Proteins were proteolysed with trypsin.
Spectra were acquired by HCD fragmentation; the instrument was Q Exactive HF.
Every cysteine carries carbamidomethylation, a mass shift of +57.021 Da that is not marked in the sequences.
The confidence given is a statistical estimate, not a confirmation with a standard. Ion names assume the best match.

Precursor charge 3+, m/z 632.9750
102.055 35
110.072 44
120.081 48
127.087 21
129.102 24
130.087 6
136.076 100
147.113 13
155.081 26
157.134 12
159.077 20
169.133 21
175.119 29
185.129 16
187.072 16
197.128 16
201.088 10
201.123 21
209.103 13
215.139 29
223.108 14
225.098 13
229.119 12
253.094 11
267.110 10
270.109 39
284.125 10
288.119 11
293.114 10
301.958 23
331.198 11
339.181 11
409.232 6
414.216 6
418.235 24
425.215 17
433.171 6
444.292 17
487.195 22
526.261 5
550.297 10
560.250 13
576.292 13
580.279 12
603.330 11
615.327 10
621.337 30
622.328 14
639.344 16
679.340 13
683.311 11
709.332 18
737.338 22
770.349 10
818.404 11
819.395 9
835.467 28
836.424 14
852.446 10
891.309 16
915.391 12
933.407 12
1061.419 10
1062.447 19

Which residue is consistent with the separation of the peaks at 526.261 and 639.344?
With a residue mass of 113.084, leucine or isoleucine (L/I) matches the gap of 113.083.

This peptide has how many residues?
17 amino acid residues.

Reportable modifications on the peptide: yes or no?
No modification to report.

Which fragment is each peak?
y2	215.139
y5	526.261
y6	639.344
y8	835.467
y8^2	418.235
b4	487.195
b6	683.311
b7	770.349
b8	933.407
b9	1062.447
y2-H2O	197.128
y6-H2O	621.337
y8-H2O^2	409.232
b8-H2O	915.391
int(ISHS)	425.215
E immonium	102.055
H immonium	110.072
F immonium	120.081
Y immonium	136.076

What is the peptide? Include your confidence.
FSHDPVSYEPVISHSPV (confidence 0.99)

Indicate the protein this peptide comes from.
Phosphoglycerate mutase family protein (At3g60450, A0A1I9LN21), residues 290 to 306 (other genes whose proteins hold it: 2).